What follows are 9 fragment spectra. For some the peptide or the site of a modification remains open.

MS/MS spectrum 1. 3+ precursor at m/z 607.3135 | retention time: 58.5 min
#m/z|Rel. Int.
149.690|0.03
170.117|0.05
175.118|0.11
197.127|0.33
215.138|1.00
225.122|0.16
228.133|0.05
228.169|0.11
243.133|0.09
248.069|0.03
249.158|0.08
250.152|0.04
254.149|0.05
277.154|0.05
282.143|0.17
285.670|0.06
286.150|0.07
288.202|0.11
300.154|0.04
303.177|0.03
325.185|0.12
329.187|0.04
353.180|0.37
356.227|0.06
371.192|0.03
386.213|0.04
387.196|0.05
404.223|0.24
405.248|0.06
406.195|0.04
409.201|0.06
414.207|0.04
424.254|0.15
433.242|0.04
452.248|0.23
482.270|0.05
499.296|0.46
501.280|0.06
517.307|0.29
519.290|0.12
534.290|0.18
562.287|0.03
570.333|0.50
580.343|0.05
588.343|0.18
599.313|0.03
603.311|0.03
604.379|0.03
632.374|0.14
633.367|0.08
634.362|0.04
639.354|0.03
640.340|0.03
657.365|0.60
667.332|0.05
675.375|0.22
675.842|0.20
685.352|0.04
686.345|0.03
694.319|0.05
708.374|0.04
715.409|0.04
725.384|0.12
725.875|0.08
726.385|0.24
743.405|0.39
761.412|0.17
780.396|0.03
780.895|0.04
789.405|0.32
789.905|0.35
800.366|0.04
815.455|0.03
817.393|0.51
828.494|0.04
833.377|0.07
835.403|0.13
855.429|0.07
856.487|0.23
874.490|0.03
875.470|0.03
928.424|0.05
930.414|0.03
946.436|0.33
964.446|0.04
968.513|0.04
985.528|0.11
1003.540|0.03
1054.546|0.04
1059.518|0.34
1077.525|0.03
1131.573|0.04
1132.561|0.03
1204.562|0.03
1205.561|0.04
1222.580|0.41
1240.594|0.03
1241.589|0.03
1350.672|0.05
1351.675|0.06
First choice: unassigned
Measured neutral mass: 1818.919 Da

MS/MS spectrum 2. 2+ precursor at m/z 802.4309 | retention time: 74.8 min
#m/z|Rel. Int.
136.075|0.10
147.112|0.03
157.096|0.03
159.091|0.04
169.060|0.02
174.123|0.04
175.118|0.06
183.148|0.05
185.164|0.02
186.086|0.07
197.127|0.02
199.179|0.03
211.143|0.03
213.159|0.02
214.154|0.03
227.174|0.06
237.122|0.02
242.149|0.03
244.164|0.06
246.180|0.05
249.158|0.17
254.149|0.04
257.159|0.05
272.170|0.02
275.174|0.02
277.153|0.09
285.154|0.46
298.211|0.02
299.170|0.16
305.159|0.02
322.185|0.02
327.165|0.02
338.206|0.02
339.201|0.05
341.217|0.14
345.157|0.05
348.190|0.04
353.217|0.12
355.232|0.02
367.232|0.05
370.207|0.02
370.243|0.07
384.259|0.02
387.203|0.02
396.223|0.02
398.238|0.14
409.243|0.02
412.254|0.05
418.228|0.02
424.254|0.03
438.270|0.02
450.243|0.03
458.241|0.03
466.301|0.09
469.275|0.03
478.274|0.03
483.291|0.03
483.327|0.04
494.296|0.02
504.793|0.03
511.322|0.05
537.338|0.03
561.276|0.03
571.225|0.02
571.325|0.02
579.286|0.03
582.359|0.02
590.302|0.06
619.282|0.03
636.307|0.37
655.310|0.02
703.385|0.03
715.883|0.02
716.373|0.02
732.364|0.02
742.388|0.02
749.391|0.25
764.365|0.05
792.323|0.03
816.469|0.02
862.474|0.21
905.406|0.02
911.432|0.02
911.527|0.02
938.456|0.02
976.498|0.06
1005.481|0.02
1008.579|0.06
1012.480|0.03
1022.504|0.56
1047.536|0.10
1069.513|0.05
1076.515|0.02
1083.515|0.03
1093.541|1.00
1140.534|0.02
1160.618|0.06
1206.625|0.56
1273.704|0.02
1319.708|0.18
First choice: VGQLLAC[Carbamidomethyl]LIGT[Formyl]QFR
Estimated confidence: 0.90
Could also be: -
Intensity explained: 67%
Bond coverage: 12 of 13
Measured neutral mass: 1602.847 Da
Interpreted peaks: 175.118 [y1], 322.185 [y2], 450.243 [y3], 579.286 [y4], 636.307 [y5], 749.391 [y6], 862.474 [y7], 1022.504 [y8], 1093.541 [y9], 1206.625 [y10], 1319.708 [y11], 157.096 [b2], 285.154 [b3], 398.238 [b4], 511.322 [b5], 582.359 [b6], 742.388 [b7], 305.159 [y2-NH3], 561.276 [y4-H2O], 619.282 [y5-NH3], 732.364 [y6-NH3], 1005.481 [y8-NH3], 1076.515 [y9-NH3], 494.296 [b5-NH3], 257.159 [a3], 370.243 [a4], 483.327 [a5], 186.086 [internal GQ], 199.179 [internal LL-CO], 214.154 [internal QL-CO], 227.174 [internal LL], 242.149 [internal QL], 298.211 [internal LLA], 299.170 [internal GQL], 345.157 [internal LAC[Carbamidomethyl]], 355.232 [internal QLL], 387.203 [internal C[Carbamidomethyl]LI], 412.254 [internal GQLL], 458.241 [internal LLAC[Carbamidomethyl]]

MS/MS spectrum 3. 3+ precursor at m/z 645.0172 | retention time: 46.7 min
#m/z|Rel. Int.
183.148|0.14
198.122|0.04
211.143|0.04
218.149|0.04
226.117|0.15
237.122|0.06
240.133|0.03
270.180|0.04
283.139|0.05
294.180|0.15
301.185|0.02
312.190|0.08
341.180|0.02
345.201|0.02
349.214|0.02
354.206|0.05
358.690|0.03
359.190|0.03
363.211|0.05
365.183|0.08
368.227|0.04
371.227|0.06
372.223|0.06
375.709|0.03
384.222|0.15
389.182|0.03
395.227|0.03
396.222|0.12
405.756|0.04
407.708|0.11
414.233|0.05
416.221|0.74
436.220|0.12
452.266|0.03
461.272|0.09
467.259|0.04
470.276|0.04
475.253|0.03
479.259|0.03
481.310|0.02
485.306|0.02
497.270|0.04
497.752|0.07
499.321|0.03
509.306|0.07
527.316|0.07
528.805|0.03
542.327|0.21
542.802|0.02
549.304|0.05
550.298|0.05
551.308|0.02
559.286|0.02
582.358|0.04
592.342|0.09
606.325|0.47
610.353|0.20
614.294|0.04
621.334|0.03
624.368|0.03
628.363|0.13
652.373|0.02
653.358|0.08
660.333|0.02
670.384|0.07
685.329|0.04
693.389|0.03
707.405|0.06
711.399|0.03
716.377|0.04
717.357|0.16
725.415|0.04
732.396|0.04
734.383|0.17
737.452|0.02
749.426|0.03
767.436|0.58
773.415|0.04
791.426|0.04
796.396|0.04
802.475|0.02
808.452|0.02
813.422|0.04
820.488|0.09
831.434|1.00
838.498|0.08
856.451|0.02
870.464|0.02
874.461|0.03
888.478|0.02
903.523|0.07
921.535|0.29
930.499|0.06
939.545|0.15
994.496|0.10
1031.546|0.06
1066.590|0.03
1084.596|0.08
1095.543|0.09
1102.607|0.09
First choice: EKK[Formyl]LTPITYPQGLAM[Oxidation]AK
Estimated confidence: 0.80
Could also be: EK[Formyl]KLTPITYPQGLAM[Oxidation]AK - 0.10
The site of the modification is ambiguous.
Measured neutral mass: 1932.030 Da
Interpreted peaks (top candidate): 218.149 [y2], 365.183 [y3], 436.220 [y4], 549.304 [y5], 606.325 [y6], 734.383 [y7], 831.434 [y8], 416.221 [y8++], 994.496 [y9], 497.752 [y9++], 1095.543 [y10], 414.233 [b3], 527.316 [b4], 628.363 [b5], 725.415 [b6], 363.211 [b6++], 838.498 [b7], 939.545 [b8], 470.276 [b8++], 1102.607 [b9], 301.185 [y3-CH4SO], 372.223 [y4-CH4SO], 485.306 [y5-CH4SO], 542.327 [y6-CH4SO], 670.384 [y7-CH4SO], 717.357 [y7-NH3], 767.436 [y8-CH4SO], 384.222 [y8-CH4SO++], 407.708 [y8-NH3++], 930.499 [y9-CH4SO], 1031.546 [y10-CH4SO], 240.133 [b2-H2O], 396.222 [b3-H2O], 509.306 [b4-H2O], 610.353 [b5-H2O], 707.405 [b6-H2O], 354.206 [b6-H2O++], 820.488 [b7-H2O], 921.535 [b8-H2O], 461.272 [b8-H2O++], 1084.596 [b9-H2O], 542.802 [b9-H2O++], 499.321 [a4], 183.148 [internal PI-CO], 198.122 [internal PQ-CO], 211.143 [internal PI], 226.117 [internal PQ], 270.180 [internal K[Formyl]L], 283.139 [internal PQG], 294.180 [internal LTP-H2O], 312.190 [internal LTP], 371.227 [internal K[Formyl]LT], 389.182 [internal YPQ], 467.259 [internal PQGLA], 475.253 [internal PITY], 614.294 [internal PQGLAM[Oxidation]]

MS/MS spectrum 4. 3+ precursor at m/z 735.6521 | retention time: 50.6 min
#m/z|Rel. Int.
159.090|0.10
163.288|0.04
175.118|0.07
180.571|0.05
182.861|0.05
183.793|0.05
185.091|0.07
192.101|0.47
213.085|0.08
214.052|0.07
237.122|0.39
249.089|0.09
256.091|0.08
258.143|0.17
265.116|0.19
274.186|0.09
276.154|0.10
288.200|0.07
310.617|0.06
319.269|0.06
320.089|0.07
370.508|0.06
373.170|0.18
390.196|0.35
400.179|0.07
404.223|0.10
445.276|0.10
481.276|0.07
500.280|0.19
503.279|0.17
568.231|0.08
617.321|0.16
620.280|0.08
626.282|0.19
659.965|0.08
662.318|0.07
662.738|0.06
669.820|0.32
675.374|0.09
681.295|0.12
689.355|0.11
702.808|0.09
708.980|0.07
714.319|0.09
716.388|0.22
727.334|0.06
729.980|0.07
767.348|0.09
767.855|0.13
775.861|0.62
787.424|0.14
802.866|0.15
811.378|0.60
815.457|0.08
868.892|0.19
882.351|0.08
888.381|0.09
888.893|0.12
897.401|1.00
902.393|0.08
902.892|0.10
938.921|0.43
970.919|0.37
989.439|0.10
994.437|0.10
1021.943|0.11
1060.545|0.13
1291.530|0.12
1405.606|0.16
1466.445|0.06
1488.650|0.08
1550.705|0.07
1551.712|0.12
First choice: unidentified
Measured neutral mass: 2203.934 Da

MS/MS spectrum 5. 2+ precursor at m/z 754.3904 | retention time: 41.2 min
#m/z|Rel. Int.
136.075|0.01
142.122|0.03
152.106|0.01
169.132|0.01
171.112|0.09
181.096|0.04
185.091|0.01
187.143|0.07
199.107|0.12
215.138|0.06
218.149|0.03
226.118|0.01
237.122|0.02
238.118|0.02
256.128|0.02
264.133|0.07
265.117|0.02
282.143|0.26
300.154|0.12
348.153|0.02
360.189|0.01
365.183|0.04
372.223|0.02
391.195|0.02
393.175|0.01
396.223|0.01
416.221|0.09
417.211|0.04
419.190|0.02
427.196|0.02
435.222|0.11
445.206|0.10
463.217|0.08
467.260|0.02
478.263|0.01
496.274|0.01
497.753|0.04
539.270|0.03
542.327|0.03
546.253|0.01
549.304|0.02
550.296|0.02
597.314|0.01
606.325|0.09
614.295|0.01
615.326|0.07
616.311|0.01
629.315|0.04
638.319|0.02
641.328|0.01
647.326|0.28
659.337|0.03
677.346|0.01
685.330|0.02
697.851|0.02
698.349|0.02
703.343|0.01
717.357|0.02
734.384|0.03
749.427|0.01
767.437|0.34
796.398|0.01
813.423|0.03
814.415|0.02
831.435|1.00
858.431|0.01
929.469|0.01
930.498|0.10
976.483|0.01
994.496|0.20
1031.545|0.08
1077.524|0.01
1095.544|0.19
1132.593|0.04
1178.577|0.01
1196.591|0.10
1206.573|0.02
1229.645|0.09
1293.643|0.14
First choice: LTPTTYPQGLAM[Oxidation]AK
Estimated confidence: 0.75
Could also be: -
Measured neutral mass: 1506.766 Da
Interpreted peaks: 218.149 [y2], 365.183 [y3], 549.304 [y5], 606.325 [y6], 734.384 [y7], 831.435 [y8], 416.221 [y8++], 994.496 [y9], 497.753 [y9++], 1095.544 [y10], 1196.591 [y11], 1293.643 [y12], 647.326 [y12++], 697.851 [y13++], 215.138 [b2], 677.346 [b6], 348.153 [y3-NH3], 372.223 [y4-CH4SO], 419.190 [y4-NH3], 542.327 [y6-CH4SO], 717.357 [y7-NH3], 767.437 [y8-CH4SO], 814.415 [y8-NH3], 930.498 [y9-CH4SO], 1031.545 [y10-CH4SO], 1077.524 [y10-H2O], 539.270 [y10-H2O++], 1132.593 [y11-CH4SO], 1178.577 [y11-H2O], 1229.645 [y12-CH4SO], 615.326 [y12-CH4SO++], 638.319 [y12-H2O++], 496.274 [b5-H2O], 659.337 [b6-H2O], 187.143 [a2], 171.112 [internal GL], 181.096 [internal TP-H2O], 199.107 [internal TP], 226.118 [internal PQ], 237.122 [internal TY-CO], 265.117 [internal TY], 282.143 [internal TPT-H2O], 300.154 [internal TPT], 396.223 [internal PQGL], 463.217 [internal PTTY], 467.260 [internal PQGLA], 614.295 [internal PQGLAM[Oxidation]], 136.075 [imm. Y], 698.349 [y13++ iso1]

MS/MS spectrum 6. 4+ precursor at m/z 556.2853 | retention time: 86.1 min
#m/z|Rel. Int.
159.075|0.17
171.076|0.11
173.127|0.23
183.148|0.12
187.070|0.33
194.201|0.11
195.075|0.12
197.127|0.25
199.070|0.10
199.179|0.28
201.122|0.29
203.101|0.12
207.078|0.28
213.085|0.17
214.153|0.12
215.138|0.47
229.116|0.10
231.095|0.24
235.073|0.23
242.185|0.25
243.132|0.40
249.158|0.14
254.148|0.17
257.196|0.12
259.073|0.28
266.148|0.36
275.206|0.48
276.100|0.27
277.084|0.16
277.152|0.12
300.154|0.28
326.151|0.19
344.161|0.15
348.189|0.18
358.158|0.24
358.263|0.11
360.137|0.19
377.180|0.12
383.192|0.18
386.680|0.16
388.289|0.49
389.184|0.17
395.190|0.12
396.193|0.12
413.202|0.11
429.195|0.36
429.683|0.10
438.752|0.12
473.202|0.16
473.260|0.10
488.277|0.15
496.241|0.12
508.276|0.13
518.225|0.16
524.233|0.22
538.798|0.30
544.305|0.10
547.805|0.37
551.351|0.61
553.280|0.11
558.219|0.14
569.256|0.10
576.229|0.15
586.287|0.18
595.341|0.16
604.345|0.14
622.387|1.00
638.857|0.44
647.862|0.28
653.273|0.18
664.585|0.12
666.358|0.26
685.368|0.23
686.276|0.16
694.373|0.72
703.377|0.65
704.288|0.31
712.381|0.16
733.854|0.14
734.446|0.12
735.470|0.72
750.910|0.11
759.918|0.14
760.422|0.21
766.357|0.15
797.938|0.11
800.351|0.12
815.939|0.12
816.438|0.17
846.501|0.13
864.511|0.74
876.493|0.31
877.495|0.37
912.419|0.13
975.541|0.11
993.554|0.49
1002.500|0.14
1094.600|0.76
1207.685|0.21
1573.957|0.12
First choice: none found
Measured neutral mass: 2221.112 Da

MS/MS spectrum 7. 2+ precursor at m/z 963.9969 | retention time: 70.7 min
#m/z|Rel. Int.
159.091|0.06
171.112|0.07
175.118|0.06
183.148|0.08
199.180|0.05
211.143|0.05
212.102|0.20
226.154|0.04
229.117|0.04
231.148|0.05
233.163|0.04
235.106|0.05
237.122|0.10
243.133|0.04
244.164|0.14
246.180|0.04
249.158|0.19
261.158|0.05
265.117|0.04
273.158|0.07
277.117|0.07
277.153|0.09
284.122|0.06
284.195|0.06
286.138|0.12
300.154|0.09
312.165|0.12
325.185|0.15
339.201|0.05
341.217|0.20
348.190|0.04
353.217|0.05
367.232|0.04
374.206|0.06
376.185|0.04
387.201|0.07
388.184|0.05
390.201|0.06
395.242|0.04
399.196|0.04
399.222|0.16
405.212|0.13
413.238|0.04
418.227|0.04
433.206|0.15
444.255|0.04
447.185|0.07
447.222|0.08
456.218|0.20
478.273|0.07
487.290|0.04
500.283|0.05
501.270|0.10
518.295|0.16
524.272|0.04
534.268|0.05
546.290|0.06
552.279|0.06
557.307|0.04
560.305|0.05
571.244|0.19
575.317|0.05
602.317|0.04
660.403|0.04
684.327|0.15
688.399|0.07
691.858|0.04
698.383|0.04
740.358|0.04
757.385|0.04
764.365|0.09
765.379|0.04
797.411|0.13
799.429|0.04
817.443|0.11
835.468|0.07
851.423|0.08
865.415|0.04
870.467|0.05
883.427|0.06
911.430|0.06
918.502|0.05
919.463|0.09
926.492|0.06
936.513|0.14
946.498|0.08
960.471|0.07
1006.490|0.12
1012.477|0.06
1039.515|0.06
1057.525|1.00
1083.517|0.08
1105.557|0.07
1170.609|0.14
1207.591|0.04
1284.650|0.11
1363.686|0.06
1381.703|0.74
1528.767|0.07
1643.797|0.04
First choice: LGLDFPNLPYLIDGSHK[Formyl]
Estimated confidence: 0.75
Could also be: LGLDFPNLPYLIDGS[Formyl]HK - 0.05
The site of the modification is ambiguous.
Measured neutral mass: 1925.979 Da
Interpreted peaks (top candidate): 312.165 [y2], 399.196 [y3], 456.218 [y4], 571.244 [y5], 684.327 [y6], 797.411 [y7], 960.471 [y8], 1057.525 [y9], 1170.609 [y10], 1284.650 [y11], 1381.703 [y12], 1528.767 [y13], 1643.797 [y14], 171.112 [b2], 284.195 [b3], 399.222 [b4], 546.290 [b5], 757.385 [b7], 870.467 [b8], 1039.515 [y9-H2O], 1363.686 [y12-H2O], 740.358 [b7-NH3], 518.295 [a5], 286.138 [internal GLD], 325.185 [internal PNL], 374.206 [internal LPY], 376.185 [internal LDF], 433.206 [internal GLDF], 487.290 [internal LPYL], 602.317 [internal PYLID], 698.383 [internal PNLPYL]

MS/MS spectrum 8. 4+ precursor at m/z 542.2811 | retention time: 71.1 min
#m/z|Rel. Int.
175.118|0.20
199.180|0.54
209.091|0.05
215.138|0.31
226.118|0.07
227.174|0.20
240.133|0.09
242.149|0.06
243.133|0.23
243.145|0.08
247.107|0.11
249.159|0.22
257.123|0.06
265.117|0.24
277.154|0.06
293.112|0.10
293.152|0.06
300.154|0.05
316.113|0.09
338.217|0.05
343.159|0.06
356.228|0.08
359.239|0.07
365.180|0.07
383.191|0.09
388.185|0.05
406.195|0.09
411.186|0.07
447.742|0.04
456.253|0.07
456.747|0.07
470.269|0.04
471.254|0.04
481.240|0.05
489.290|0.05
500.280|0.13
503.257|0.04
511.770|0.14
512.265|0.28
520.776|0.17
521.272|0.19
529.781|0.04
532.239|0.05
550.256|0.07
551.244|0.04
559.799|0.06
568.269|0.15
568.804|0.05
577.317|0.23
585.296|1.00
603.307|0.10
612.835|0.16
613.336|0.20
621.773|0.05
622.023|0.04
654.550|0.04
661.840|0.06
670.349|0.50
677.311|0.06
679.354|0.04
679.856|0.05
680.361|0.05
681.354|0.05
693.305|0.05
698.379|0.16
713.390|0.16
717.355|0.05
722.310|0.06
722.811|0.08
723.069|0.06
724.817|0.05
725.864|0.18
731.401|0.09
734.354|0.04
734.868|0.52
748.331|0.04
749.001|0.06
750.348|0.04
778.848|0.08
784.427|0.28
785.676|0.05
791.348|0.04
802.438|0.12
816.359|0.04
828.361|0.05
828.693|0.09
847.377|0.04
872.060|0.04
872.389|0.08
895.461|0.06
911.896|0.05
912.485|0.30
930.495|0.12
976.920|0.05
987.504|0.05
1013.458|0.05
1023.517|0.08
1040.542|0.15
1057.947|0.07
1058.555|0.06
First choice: no confident match
Measured neutral mass: 2165.095 Da

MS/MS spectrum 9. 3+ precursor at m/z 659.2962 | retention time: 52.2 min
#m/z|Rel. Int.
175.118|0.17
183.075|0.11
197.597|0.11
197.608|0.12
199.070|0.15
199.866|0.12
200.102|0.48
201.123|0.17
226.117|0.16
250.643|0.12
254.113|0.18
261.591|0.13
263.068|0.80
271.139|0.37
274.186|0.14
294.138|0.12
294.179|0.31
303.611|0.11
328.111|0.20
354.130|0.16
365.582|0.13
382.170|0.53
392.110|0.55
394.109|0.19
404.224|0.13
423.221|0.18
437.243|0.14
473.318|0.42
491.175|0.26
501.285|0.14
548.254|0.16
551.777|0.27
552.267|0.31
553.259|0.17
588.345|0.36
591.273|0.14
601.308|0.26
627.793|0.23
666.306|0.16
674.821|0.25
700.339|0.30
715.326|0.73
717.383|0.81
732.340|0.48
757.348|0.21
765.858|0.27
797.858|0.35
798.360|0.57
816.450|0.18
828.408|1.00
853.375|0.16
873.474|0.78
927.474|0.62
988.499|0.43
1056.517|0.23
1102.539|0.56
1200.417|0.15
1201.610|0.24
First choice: [Glu->pyro-Glu]-EAAQMDM[Oxidation]VNDGVEDLRGK
Estimated confidence: 0.75
Could also be: -
Measured neutral mass: 1974.867 Da
Interpreted peaks: 473.318 [y4], 588.345 [y5], 717.383 [y6], 816.450 [y7], 873.474 [y8], 437.243 [y8++], 988.499 [y9], 1102.539 [y10], 551.777 [y10++], 1201.610 [y11], 601.308 [y11++], 674.821 [y12++], 732.340 [y13++], 797.858 [y14++], 183.075 [b2], 254.113 [b3], 382.170 [b4], 666.306 [y12-NH3++], 700.339 [y13-CH4SO++], 765.858 [y14-CH4SO++], 853.375 [y15-NH3++], 226.117 [a3], 271.139 [internal AAQ], 394.109 [internal MDM[Oxidation]], 798.360 [y14++ iso1]

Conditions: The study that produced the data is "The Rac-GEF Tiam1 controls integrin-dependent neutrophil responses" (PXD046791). The sample was obtained from Mus musculus. The study asks how the Rac-GEF Tiam1 controls neutrophil adhesion, migration and effector responses. Proteins binding nucleotide-free GST-Rac1-G15A were pulled down from fMLP-stimulated wild type and Tiam1 knockout mouse neutrophils and identified by mass spectrometry. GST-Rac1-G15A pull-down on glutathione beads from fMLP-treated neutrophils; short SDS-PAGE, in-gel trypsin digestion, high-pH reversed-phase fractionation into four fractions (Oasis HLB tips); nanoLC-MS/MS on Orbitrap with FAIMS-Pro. Proteins were subjected to digestion with trypsin. Fragmentation: HCD; instrument: Orbitrap Fusion Lumos.